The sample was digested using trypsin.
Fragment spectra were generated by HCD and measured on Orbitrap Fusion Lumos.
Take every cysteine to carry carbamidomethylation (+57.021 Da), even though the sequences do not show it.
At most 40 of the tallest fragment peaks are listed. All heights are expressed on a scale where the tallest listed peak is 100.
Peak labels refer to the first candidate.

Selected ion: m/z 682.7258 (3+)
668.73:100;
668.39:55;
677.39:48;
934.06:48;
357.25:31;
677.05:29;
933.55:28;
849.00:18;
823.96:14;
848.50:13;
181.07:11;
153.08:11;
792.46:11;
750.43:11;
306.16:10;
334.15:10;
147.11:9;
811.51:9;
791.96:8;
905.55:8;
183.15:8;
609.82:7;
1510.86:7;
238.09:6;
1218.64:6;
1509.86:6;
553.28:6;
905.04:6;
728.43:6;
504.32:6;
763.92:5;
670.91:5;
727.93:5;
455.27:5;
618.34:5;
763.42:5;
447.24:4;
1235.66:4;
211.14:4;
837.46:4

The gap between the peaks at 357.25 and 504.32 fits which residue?
The interval measures 147.07 and matches phenylalanine (F), residue mass 147.07.

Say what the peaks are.
y1 (147.11); a1 (153.08); b1 (181.07); b2 (238.09); y3 (357.25); internal PPLF (455.27); y4 (504.32); b9-NH3 2+ (553.28); b10-NH3 2+ (609.82); b10 2+ (618.34); y11 2+ (670.91); precursor-NH3 3+ (677.05); precursor-NH3 3+ iso1 (677.39); y12 2+ (727.93); y12 2+ iso1 (728.43); b13-NH3 2+ (763.42); b13-NH3 2+ iso1 (763.92); y13 2+ (791.96); y13 2+ iso1 (792.46); y7 (811.51); y14 2+ (848.50); y14 2+ iso1 (849.00); y15 2+ (905.04); y15 2+ iso1 (905.55); y16 2+ (933.55); y16 2+ iso1 (934.06); b10-NH3 (1218.64); b10 (1235.66)

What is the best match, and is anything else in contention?
(+43.01)-HGLLQNPYRIPPLFPIK (85%)

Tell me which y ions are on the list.
y1, y3, y4, y7, y11, y12, y13, y14, y15 and y16.

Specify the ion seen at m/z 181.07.
The peak at m/z 181.07 comes from b1, that is, the first residue (H), charge 1+.